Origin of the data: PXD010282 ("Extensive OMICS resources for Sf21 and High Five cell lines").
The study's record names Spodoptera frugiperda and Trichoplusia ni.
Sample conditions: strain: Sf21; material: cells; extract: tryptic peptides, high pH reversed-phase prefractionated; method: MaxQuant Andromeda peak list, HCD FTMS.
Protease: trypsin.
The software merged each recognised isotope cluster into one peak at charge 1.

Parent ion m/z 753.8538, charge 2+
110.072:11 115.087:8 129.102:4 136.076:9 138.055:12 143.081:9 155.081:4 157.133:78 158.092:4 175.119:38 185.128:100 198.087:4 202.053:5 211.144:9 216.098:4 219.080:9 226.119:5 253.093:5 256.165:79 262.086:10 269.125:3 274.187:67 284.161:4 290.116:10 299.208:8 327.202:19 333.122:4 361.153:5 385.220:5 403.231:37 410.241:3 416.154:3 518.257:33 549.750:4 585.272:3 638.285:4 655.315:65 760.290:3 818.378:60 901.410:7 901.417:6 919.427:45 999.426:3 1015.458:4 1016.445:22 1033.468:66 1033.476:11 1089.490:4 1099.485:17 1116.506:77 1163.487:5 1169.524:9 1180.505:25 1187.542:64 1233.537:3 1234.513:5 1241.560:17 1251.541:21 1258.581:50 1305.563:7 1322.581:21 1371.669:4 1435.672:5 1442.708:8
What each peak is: 175.119 y1; 274.187 y2; 403.231 y3; 518.257 y4; 655.315 y5; 818.378 y6; 919.427 y7; 1033.468 y8; 1180.505 y9; 1251.541 y10; 1322.581 y11; 1435.672 y12; 185.128 b2; 256.165 b3; 327.202 b4; 158.092 y1-NH3; 385.220 y3-H2O; 638.285 y5-NH3; 901.417 y7-H2O; 1015.458 y8-H2O; 1016.445 y8-NH3; 1116.506 y9-CH4SO; 1163.487 y9-NH3; 1187.542 y10-CH4SO; 1234.513 y10-NH3; 1258.581 y11-CH4SO; 1305.563 y11-NH3; 1371.669 y12-CH4SO; 410.241 b5-CH4SO; 1169.524 b11-CH4SO; 157.133 a2; 299.208 a4; 115.087 int. AA-CO; 143.081 int. AA; 198.087 int. NT-H2O; 216.098 int. NT; 219.080 int. AM(+15.99); 253.093 int. HD; 262.086 int. M(+15.99)N; 290.116 int. AAM(+15.99); 333.122 int. AM(+15.99)N; 416.154 int. YHD; 110.072 imm(H); 136.076 imm(Y)
Call: ALAAM(+15.99)NTYHDEVR
Chance of being right: 99%
Modifications: oxidation on M5
Calculated mass: 1505.6933 Da
Cleavages seen: 12 of 12
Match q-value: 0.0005
Observed mass: 1505.693 Da